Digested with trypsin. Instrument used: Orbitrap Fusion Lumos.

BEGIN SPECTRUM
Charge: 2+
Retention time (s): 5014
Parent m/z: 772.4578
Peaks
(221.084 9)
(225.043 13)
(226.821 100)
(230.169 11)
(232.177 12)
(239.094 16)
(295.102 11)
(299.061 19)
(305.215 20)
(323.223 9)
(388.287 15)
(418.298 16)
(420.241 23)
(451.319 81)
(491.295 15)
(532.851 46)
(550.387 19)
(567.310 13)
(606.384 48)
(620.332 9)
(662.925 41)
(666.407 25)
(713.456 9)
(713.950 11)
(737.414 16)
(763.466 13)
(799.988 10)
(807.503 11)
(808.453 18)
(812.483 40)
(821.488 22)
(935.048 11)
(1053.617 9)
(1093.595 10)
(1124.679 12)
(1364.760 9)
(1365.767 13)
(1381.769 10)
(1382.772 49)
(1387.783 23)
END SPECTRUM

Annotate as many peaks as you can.
451.319 = y1; 550.387 = y2; 807.503 = y4; 1124.679 = y7; 420.241 = b1; 567.310 = b2; 737.414 = b4; 808.453 = b5; 1093.595 = b7; 305.215 = tag ion

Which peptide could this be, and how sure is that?
(+304.21)-DFVAAWVK(+304.21)
Posterior probability: 99%

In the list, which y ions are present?
y1, y2, y4 and y7.

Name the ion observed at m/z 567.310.
m/z 567.310 is due to b2, that is, the first 2 residues (DF), charge 1+.

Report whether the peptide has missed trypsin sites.
No, none.

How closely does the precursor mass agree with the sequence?
Error in ppm: -2.9 (calculated m/z 772.4600).